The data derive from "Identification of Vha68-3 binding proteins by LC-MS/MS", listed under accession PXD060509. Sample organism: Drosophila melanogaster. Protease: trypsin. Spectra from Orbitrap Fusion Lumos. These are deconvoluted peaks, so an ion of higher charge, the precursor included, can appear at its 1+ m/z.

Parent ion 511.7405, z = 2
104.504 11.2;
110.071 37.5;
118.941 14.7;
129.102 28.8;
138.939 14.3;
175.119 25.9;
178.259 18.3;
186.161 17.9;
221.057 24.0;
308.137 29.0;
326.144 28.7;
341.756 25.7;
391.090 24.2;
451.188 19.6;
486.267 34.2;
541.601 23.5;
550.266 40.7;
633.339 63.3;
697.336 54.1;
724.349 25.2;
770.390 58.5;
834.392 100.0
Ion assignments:
175.119 y(1)
451.188 y(3)
550.266 y(4)
697.336 y(5)
834.392 y(6)
326.144 b(3)
486.267 y(4)-CH4SO
770.390 y(6)-CH4SO
308.137 b(3)-H2O
110.071 immonium H
Plausible peptides:
1. TSHFVM(ox)ER, near certain, 99%
Modified residues: oxidation on M6; Elemental formula: C43H67N13O14S; Calculated mass: 1021.4651 Da; Mass error: +1.3 ppm; Bonds covered: 5 of 7; Source protein: Probable ribosome biogenesis protein RLP24 (RpL24-like, Q9VGN9); Location: 104-111; Organism: Drosophila melanogaster; Residues the ladder does not order: T1-S2, M6-E7